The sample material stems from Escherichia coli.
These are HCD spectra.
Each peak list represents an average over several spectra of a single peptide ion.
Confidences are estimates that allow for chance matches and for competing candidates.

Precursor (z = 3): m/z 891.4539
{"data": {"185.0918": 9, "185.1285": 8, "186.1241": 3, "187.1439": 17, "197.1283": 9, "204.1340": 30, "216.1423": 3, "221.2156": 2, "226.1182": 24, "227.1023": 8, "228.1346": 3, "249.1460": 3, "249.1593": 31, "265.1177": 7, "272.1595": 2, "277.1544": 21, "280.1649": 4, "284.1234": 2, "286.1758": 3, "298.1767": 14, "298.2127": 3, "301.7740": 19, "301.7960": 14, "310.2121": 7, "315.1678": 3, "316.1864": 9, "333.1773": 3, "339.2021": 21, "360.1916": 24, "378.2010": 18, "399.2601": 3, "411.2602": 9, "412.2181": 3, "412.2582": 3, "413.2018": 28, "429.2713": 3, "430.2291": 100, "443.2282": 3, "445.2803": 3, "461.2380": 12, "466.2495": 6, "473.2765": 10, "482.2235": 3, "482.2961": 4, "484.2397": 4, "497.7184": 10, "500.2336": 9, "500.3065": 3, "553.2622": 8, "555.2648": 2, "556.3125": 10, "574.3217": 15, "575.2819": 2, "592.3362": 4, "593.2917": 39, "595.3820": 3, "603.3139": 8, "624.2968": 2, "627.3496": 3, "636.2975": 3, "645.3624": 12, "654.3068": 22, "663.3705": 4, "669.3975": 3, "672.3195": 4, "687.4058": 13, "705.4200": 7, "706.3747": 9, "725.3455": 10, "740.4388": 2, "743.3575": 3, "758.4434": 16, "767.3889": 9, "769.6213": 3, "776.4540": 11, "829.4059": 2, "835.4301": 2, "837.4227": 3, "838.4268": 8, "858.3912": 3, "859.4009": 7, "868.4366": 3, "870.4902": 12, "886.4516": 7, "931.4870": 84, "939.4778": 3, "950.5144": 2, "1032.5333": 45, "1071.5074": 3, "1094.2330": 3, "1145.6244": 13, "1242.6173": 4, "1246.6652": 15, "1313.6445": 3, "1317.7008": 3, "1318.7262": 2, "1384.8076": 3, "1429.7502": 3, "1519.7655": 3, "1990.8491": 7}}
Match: IYTLTLAPS(ph)LDSATITPQIYPEGK 80% / IYTLTLAPSLDS(ph)ATITPQIYPEGK 15%
Too few site-determining ions to place the modification firmly.
Source protein: ATP-dependent 6-phosphofructokinase isozyme 2 (pfkB, P06999) | Position in protein: 4-27 | Organism: Escherichia coli
Peaks accounted for under the best match:
| m/z | ion |
|---|---|
| 430.2291 | y4 |
| 931.4870 | y8 |
| 1032.5333 | y9 |
| 593.2917 | y5 |
| 249.1593 | a2 |
| 204.1340 | y2 |
| 413.2018 | y4-NH3 |
| 360.1916 | b3-H2O |
| 226.1182 | int(PQ) |
| 277.1544 | b2 |
| 339.2021 | int(PQI) |
| 378.2010 | b3 |
| 758.4434 | b7-H2O |
| 574.3217 | b5-H2O |
| 1246.6652 | y11 |
| 298.1767 | int(TLT-H2O) |
| 687.4058 | b6-H2O |
| 1145.6244 | y10 |
| 776.4540 | b7 |
| 473.2765 | b4-H2O |
| 706.3747 | y6 |
| 316.1864 | int(TLT) |
| 227.1023 | int(PE) |
| 185.1285 | int(LA) |
| 705.4200 | b6 |
| 265.1177 | int(YT) |
| 466.2495 | y8²⁺ |
| 592.3362 | b5 |
| 412.2181 | y4-H2O |
| 399.2601 | int(LTLA) |
| 429.2713 | int(TLTL) |
| 1429.7502 | b14-H3PO4 |
| 1317.7008 | y12 |
| 286.1758 | int(TLA) |
| 315.1678 | y3-H2O |
| 186.1241 | y2-H2O |
| 333.1773 | y3 |
| 1519.7655 | y14 |
| 1318.7262 | y12 M+1 |
| 284.1234 | int(PEG) |
| 575.2819 | y5-H2O |